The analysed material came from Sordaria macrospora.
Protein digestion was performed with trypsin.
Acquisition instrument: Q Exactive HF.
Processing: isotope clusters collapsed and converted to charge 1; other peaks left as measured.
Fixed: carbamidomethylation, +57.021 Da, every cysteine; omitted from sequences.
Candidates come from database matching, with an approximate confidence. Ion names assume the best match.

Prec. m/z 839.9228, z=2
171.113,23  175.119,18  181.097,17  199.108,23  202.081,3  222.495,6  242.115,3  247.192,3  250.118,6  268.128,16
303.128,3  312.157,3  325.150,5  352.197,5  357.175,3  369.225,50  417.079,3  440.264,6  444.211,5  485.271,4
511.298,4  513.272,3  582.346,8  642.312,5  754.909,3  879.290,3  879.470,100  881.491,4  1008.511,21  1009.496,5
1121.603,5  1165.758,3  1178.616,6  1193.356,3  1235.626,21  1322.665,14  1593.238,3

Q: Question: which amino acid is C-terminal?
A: R = arginine.

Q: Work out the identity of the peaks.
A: [(175.12, "y1 +R"), (369.23, "y3 +PP"), (440.26, "y4 +A"), (511.30, "y5 +A"), (582.35, "y6 +A"), (879.47, "y9 +PAE"), (1008.51, "y10 +E"), (1121.60, "y11 +L"), (1178.62, "y12 +G"), (1235.63, "y13 +G"), (1322.67, "y14 +S"), (357.18, "b4"), (444.21, "b5 +S"), (352.20, "y3-NH3"), (171.11, "internal GL"), (181.10, "internal PT-H2O"), (199.11, "internal PT"), (202.08, "internal SGG"), (303.13, "internal TSGG")]

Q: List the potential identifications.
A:
* ASPTSGGLEPAEAAAPPR	0.99

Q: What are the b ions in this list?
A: b4 and b5.